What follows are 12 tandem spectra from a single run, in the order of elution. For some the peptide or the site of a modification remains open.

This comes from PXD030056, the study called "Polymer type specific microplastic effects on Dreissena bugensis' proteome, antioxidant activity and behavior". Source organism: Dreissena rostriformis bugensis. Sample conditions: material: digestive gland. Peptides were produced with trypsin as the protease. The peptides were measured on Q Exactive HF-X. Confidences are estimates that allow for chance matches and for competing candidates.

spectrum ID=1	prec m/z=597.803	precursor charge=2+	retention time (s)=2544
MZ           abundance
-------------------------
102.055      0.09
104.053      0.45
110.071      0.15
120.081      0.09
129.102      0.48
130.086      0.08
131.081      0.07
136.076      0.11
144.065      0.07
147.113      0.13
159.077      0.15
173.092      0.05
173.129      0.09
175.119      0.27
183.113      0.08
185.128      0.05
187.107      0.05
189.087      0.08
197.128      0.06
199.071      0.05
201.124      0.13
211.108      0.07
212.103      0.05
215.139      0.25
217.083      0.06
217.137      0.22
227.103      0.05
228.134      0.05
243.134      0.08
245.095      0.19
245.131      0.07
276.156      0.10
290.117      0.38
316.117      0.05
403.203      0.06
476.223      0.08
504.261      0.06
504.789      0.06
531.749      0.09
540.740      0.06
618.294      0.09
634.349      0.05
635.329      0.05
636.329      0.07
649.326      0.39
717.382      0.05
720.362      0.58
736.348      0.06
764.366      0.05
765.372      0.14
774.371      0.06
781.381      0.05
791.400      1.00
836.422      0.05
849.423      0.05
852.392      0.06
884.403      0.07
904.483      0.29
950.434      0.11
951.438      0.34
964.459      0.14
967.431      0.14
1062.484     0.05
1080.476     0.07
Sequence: SAMIAAGNTTTR with an M+1 precursor
Posterior probability: 99%
Peaks accounted for: 791.400 y8 | 720.362 y7 | 104.053 immonium M | 649.326 y6 | 290.117 b3 | 904.483 y9 | 175.119 y1 | 217.137 internal-MI-CO | 159.077 b2 | 245.131 internal-MI | 131.081 a2 | 403.203 b4 | 774.371 y8-NH3 | 185.128 internal-IA

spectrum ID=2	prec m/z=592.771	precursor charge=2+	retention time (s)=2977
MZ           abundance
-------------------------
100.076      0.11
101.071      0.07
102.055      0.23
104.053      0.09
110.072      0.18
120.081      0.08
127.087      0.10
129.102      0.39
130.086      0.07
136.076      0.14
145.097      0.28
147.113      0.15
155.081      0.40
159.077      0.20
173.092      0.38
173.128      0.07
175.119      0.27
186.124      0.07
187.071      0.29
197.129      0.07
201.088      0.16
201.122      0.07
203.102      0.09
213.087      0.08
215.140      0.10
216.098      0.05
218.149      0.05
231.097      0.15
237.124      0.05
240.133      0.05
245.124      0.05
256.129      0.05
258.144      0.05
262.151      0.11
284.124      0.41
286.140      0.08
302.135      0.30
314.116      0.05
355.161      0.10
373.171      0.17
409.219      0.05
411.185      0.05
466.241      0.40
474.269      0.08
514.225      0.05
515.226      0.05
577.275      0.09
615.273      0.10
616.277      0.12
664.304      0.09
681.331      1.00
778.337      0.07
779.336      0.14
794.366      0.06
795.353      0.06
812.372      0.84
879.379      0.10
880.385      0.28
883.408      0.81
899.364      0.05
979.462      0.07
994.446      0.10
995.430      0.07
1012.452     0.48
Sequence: ATEAMSQGFSR
Posterior probability: 99%
Peaks accounted for: 681.331 y6 | 812.372 y7 | 883.408 y8 | 1012.452 y9 | 284.124 b3-H2O | 466.241 y4 | 155.081 b2-H2O | 173.092 b2 | 302.135 b3 | 145.097 a2 | 175.119 y1 | 102.055 immonium E | 373.171 b4 | 201.088 internal-EA | 231.097 internal-TE | 262.151 y2 | 355.161 b4-H2O | 994.446 y9-H2O | 577.275 y5-NH3 | 104.053 immonium M | 203.102 internal-TE-CO | 664.304 y6-NH3 | 213.087 internal-TE-H2O | 120.081 immonium F | 995.430 y9-NH3 | 101.071 immonium Q | 794.366 y7-H2O | 795.353 y7-NH3 | 409.219 y3 | 216.098 internal-SQ | 245.124 y2-NH3

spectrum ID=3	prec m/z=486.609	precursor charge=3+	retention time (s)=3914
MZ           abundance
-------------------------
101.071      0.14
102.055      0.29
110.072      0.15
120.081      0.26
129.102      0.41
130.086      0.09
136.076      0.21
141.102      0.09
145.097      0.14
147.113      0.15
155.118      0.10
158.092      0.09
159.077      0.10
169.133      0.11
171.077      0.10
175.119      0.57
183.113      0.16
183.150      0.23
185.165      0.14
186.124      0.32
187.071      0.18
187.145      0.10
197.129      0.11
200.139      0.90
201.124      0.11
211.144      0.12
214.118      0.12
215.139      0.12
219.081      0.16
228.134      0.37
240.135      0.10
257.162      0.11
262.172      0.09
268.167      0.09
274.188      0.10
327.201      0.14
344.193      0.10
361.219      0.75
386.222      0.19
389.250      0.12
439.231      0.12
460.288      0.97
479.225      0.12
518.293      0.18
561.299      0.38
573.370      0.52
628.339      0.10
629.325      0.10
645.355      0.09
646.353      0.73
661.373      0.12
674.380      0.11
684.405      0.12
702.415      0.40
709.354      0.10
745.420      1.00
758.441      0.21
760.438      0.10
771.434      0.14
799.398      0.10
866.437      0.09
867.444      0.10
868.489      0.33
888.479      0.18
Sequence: QKQALGEELVSVR with an M+1 precursor
Posterior probability: 99%
Peaks accounted for: 460.288 y4 | 361.219 y3 | 175.119 y1 | 573.370 y5 | 702.415 y6 | 102.055 immonium E | 120.081 b2-H2O(2+) | 888.479 y8 | 101.071 a1 | 439.231 b4-NH3 | 684.405 y6-H2O | 257.162 b2 | 240.135 b2-NH3 | 344.193 y3-NH3 | 274.188 y2 | 867.444 b8-H2O M+1 | 158.092 y1-NH3 | 866.437 b8-H2O

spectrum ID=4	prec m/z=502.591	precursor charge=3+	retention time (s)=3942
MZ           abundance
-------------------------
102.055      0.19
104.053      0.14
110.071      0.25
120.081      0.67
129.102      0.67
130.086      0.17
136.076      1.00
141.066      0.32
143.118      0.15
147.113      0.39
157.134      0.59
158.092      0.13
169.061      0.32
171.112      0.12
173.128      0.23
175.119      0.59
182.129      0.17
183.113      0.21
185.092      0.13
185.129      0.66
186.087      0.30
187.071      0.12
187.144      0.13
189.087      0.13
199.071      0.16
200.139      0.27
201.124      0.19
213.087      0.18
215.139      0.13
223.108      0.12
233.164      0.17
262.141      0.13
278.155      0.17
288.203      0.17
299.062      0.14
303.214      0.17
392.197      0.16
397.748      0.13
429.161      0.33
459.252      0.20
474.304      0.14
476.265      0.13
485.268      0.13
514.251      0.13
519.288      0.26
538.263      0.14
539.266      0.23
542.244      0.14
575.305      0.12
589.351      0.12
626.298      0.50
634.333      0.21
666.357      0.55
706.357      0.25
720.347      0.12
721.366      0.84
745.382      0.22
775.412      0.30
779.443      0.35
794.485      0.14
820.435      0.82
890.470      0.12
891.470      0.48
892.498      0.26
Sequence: no confident match

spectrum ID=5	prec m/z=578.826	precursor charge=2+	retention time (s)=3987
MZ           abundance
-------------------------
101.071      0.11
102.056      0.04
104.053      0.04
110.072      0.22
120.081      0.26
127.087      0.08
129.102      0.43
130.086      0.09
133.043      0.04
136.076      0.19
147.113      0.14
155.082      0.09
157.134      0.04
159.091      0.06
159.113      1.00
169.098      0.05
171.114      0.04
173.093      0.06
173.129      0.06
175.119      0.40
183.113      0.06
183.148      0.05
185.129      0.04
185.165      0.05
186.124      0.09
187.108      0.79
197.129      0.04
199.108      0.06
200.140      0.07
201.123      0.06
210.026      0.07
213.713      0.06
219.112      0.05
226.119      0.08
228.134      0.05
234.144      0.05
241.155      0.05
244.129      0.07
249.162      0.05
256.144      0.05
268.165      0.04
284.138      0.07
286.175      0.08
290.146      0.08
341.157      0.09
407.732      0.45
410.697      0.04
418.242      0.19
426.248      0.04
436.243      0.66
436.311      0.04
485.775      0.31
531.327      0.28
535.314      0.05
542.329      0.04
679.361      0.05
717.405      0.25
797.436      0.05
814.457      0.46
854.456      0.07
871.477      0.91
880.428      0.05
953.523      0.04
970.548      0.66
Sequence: SVVGPWVK(+14.02)DR
Posterior probability: 30%
Other possibilities: SVVGPWVKD(+14.02)R 10%
These differ only in where the modification sits.
Peaks accounted for (first sequence): 159.113 a2 | 871.477 y7 | 187.108 b2 | 970.548 y8 | 436.243 y7(2+) | 814.457 y6 | 407.732 y6(2+) | 175.119 y1 | 485.775 y8(2+) | 531.327 y4 | 717.405 y5 | 155.082 internal-GP | 127.087 internal-GP-CO | 286.175 b3 | 290.146 y2 | 284.138 internal-PW | 854.456 y7-NH3 | 159.091 immonium W | 535.314 y9(2+) | 797.436 y6-NH3 | 256.144 internal-PW-CO | 169.098 b2-H2O | 268.165 b3-H2O | 953.523 y8-NH3

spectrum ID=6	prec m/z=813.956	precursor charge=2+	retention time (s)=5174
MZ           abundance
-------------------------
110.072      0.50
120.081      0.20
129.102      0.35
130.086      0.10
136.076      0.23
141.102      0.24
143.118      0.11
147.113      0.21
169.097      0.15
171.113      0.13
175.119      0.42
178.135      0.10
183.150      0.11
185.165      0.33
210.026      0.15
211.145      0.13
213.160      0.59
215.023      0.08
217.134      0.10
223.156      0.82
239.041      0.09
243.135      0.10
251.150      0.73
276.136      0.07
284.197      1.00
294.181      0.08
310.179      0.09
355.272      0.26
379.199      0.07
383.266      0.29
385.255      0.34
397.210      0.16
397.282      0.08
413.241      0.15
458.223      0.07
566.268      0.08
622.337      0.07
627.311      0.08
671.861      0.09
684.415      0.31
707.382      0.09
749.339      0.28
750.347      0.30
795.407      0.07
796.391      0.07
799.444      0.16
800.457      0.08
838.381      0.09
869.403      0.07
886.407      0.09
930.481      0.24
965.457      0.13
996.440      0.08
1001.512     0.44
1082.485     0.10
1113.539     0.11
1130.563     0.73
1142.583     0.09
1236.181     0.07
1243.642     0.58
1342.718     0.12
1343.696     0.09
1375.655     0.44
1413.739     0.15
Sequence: LVAVIEAMDNGKPIR with an M+1 precursor
Posterior probability: 99%
Peaks accounted for: 284.197 b3 | 1130.563 y10 | 213.160 b2 | 1243.642 y11 | 1001.512 y9 | 175.119 y1 | 385.255 y3 | 185.165 a2 | 684.415 y6 | 383.266 b4 | 355.272 a4 | 930.481 y8 | 799.444 y7 | 1413.739 y13 | 413.241 internal-AVIE | 171.113 internal-VA | 211.145 internal-PI | 1342.718 y12 | 183.150 internal-PI-CO | 143.118 internal-VA-CO | 243.135 internal-IE | 707.382 y13(2+) | 671.861 y12(2+)

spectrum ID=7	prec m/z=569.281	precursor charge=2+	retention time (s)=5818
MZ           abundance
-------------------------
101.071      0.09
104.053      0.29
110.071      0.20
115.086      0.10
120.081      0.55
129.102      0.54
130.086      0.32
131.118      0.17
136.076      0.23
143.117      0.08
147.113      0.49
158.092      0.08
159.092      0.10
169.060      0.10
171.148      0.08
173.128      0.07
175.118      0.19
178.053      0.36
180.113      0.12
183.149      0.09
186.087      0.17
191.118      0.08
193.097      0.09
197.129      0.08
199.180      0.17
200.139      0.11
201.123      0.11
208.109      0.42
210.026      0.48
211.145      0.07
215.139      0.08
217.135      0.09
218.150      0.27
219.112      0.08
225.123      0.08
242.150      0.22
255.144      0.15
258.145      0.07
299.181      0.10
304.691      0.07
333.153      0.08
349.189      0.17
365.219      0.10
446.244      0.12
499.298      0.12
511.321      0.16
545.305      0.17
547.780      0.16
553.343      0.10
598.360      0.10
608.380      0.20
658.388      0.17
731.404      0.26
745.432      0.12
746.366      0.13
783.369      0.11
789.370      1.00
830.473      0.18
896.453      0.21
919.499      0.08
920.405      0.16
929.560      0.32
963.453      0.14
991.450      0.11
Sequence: (+43.01)-VRFPMDMAK
Posterior probability: 70%
Peaks accounted for: 789.370 b6 | 120.081 immonium F | 129.102 y1-H2O | 147.113 y1 | 130.086 y1-NH3 | 104.053 immonium M | 218.150 y2 | 349.189 y3 | 920.405 b7 | 963.453 a8 | 446.244 b3 | 201.123 y2-NH3 | 991.450 b8 | 200.139 y2-H2O | 299.181 b2 | 115.086 a1

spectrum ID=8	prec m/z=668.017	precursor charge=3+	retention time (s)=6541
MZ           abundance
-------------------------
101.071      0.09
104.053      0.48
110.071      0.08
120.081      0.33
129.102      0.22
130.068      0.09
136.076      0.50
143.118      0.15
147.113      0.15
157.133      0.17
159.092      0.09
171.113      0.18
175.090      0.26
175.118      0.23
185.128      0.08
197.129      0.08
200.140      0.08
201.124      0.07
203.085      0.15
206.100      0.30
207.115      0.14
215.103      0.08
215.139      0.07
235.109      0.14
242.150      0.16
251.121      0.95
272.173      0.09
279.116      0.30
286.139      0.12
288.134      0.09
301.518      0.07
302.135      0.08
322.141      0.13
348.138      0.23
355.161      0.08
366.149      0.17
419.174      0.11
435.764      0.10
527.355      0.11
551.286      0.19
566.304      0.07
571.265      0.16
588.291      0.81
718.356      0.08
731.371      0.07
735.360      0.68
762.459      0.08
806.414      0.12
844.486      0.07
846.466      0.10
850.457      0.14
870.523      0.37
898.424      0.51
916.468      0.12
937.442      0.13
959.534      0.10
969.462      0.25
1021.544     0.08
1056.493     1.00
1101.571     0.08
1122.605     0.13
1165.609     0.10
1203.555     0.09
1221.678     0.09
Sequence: MAYTEALVYLKENNITK with an M+1 precursor
Posterior probability: 90%
Peaks accounted for: 136.076 immonium Y | 104.053 immonium M | 175.090 a2 | 348.138 b3-H2O | 129.102 y1-H2O | 366.149 b3 | 203.085 b2 | 147.113 y1 | 1122.605 y9 | 846.466 y7 | 959.534 y8 | 1221.678 y10

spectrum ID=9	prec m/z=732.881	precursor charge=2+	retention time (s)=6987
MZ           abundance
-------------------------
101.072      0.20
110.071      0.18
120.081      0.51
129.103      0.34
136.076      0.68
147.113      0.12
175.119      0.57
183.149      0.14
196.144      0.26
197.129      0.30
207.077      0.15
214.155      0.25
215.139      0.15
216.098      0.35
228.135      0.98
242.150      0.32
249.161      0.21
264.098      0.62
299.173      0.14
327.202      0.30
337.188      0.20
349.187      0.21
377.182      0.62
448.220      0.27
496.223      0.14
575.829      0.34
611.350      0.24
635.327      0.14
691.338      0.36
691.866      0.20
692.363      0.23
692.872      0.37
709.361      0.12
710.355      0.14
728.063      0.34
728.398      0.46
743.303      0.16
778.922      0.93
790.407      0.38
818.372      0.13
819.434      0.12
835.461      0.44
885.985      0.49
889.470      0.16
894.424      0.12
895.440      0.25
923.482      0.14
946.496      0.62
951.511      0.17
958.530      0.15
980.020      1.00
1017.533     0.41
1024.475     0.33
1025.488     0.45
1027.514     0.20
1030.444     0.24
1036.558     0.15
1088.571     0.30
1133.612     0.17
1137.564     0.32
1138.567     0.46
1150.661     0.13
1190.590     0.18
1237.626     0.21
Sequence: (+43.01)-YGLAAGVVTNDVSR
Posterior probability: 85%
Peaks accounted for: 228.135 internal-AGV | 136.076 immonium Y | 946.496 y9 | 264.098 b2 | 377.182 b3 | 175.119 y1 | 1017.533 y10 | 790.407 y7 | 691.338 y6 | 242.150 internal-GLA | 1088.571 y11 | 327.202 internal-AGVV | 448.220 b4 | 349.187 a3 | 889.470 y8 | 207.077 b1 | 299.173 internal-AAGV

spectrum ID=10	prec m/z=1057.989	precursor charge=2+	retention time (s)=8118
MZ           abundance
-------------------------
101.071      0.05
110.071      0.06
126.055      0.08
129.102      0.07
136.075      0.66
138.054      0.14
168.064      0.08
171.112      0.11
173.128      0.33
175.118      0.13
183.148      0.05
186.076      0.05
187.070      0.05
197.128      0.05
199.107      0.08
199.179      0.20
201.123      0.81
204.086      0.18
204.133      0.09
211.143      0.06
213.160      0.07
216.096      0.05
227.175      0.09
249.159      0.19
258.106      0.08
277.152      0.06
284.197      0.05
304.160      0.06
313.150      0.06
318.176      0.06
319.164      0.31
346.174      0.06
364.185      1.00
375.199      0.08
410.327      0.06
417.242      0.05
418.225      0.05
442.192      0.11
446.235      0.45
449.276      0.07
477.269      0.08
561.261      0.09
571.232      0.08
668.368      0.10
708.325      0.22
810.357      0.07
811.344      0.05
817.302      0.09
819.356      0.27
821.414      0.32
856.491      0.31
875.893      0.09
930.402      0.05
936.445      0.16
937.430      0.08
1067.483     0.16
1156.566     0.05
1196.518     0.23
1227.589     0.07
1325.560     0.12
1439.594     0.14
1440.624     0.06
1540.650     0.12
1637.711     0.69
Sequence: TVYLPTNEEMDIFDAAER with an M+1 precursor
Posterior probability: 99%
Peaks accounted for: 364.185 b3 | 201.123 b2 | 1637.711 y14 | 136.075 immonium Y | 446.235 y4 | 173.128 a2 | 821.414 y7 | 819.356 y14(2+) | 1196.518 y10 | 708.325 y6 | 249.159 internal-YL-CO | 1067.483 y9 | 936.445 y8 | 1439.594 y12 | 175.118 y1 | 1540.650 y13 | 1325.560 y11 | 442.192 internal-PTNE | 171.112 internal-PT-CO | 561.261 y5 | 875.893 y15(2+) | 375.199 y3 | 571.232 internal-PTNEE | 199.107 internal-PT | 258.106 internal-DAA | 477.269 b4 | 449.276 a4 | 810.357 y14-H2O(2+) | 277.152 internal-YL | 304.160 y2 | 211.143 internal-LP | 346.174 b3-H2O | 313.150 internal-PTN | 187.070 internal-DA | 183.148 internal-LP-CO | 216.096 internal-TN

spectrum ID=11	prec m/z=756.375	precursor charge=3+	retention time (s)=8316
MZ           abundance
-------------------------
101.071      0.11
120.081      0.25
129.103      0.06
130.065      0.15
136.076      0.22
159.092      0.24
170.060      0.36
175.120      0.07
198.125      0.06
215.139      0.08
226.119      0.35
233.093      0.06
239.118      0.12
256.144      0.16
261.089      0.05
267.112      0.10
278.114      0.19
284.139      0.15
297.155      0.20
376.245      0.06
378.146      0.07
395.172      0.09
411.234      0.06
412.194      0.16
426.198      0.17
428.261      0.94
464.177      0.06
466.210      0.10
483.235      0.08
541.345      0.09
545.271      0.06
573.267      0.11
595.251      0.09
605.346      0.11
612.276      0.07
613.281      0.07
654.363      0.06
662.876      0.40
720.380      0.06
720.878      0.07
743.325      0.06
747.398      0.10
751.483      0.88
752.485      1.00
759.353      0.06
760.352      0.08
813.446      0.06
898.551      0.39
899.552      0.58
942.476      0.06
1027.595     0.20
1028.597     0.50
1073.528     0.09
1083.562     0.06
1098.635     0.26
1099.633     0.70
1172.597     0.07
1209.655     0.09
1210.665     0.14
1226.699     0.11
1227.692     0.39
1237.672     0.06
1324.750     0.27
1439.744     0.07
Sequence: YNVDTSFPAVVMELSSHEIK with an M+1 precursor
Posterior probability: 85%
Peaks accounted for: 120.081 immonium F | 136.076 immonium Y | 278.114 b2 | 1073.528 y9 | 1439.744 y13 | 1172.597 y10 | 720.878 y13(2+) M+1 | 129.103 y1-H2O | 720.380 y13(2+) | 813.446 y7 | 261.089 b2-NH3

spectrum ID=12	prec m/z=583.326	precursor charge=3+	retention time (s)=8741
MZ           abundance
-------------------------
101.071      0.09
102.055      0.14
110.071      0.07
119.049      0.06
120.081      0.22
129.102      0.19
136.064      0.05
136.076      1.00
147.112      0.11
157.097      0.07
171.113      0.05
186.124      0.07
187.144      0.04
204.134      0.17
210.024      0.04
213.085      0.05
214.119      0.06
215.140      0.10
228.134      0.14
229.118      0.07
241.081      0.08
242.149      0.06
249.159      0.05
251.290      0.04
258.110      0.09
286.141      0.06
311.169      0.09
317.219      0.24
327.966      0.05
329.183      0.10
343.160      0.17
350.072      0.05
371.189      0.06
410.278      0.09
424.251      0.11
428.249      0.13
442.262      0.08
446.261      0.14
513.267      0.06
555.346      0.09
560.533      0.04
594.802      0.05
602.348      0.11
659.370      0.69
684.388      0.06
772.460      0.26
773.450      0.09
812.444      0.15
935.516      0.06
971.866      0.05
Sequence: VQTLLQEYLGGVELGK with an M+1 precursor
Posterior probability: 99%
Peaks accounted for: 136.076 immonium Y | 659.370 y7 | 772.460 y8 | 317.219 y3 | 129.102 y1-H2O | 204.134 y2 | 343.160 internal-GGVE | 812.444 b7 | 228.134 b2 | 446.261 y4 | 102.055 immonium E | 428.249 y4-H2O | 147.112 y1 | 602.348 y6 | 424.251 b4-H2O | 215.140 internal-TL | 329.183 b3 | 311.169 b3-H2O | 101.071 immonium Q | 258.110 internal-QE | 555.346 b5 | 442.262 b4 | 229.118 internal-VE | 157.097 internal-GV | 186.124 y2-H2O | 242.149 internal-LQ | 214.119 internal-GGV | 935.516 y9 | 371.189 internal-LQE | 286.141 internal-GVE | 171.113 internal-LG | 187.144 internal-TL-CO